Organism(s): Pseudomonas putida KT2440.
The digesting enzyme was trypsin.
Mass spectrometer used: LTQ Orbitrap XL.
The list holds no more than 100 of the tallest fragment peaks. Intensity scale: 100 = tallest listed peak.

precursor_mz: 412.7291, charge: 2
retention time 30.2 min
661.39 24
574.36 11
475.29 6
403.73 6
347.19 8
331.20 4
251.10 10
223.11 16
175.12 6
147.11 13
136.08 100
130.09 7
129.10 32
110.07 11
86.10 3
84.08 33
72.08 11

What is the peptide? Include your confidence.
YSVKAEK
Reliability: almost certain, 99%

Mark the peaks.
* 147.11 = y1
* 347.19 = y3
* 475.29 = y4
* 574.36 = y5
* 661.39 = y6
* 331.20 = y6^2+
* 251.10 = b2
* 129.10 = y1-18
* 130.09 = y1-17
* 223.11 = a2
* 403.73 = precursor-18^2+
* 72.08 = immonium V
* 84.08 = immonium K-17
* 136.08 = immonium Y

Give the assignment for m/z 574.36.
Ion: y5. m/z: 574.36. Corresponds to the last 5 residues (VKAEK), charge 1+.